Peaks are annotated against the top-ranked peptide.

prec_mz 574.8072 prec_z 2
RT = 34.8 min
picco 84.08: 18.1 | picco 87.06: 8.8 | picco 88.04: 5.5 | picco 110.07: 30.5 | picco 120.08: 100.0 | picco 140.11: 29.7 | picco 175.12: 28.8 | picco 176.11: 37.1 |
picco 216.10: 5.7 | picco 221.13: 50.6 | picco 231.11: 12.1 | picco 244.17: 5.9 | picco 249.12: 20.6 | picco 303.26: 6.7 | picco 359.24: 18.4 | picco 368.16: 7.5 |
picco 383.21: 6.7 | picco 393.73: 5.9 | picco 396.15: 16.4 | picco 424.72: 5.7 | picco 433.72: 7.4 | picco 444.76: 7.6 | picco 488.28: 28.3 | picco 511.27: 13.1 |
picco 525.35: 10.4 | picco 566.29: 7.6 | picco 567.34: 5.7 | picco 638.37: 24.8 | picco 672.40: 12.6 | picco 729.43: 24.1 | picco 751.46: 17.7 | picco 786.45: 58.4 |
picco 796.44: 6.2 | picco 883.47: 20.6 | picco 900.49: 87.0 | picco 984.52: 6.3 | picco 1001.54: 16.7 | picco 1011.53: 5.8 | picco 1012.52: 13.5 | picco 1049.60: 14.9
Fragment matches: y1 +R at 175.12 | y2 +K[+56.0262] at 359.24 | y3 +E at 488.28 | y4 +K[+56.0262] at 672.40 | y5 +G at 729.43 | y6 +G at 786.45 | y6++ at 393.73 | y7 +N at 900.49 | y8 +T at 1001.54 | b2 +FT at 249.12 | y7-NH3 at 883.47 | y8-NH3 at 984.52 | b2-H2O at 231.11 | a2 at 221.13 | precursor-NH3++ at 566.29 | int TN at 216.10 | imm. N at 87.06 | imm. F at 120.08
Putative peptide: FTNGGK[+56.0262]EK[+56.0262]R, good, 90%
Mods: propionylation on K6 and propionylation on K8
Calculated monoisotopic mass: 1147.5986 Da
Backbone bonds with an ion: 8 of 8
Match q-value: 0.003
Protein match: NADH dehydrogenase [ubiquinone] 1 alpha subcomplex subunit 1 (NDUFA1, O15239)
Position in protein: 29-37
Organism: Homo sapiens
Precursor neutral mass: 1147.600 Da
Order not shown by the fragments: none

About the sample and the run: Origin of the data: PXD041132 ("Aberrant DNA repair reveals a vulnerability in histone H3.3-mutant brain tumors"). The analysed material came from Homo sapiens. Experimental condition: strain: U2OS; material: cells (histone gel bands from total extract). Digestion: trypsin. Instrument: Q Exactive HF, HCD.